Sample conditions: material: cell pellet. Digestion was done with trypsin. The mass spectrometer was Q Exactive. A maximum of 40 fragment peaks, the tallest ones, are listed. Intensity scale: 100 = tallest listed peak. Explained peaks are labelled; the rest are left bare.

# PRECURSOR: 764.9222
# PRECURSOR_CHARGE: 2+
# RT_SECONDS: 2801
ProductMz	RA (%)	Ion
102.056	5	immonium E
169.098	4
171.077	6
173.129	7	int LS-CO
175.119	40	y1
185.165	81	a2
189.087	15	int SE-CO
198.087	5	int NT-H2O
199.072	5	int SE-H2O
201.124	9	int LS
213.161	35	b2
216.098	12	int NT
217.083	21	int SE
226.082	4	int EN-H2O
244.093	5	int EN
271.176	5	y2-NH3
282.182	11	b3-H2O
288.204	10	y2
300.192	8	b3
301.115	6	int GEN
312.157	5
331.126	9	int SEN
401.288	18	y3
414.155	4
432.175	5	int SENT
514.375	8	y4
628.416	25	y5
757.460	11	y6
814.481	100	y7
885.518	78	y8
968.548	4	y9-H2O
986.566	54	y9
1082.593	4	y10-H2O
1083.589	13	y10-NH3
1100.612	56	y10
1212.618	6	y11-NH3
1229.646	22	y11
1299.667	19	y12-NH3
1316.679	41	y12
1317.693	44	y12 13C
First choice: VLSENTAGENILIR
Confidence in the match: secure
Mods: none
Theoretical neutral mass: 1527.8257 Da
Precursor error: +2.7 ppm
Explained intensity: 98%
Bond coverage: 12 of 13
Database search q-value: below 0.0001
Neutral mass: 1527.830 Da
Residues the ladder does not order: V1-L2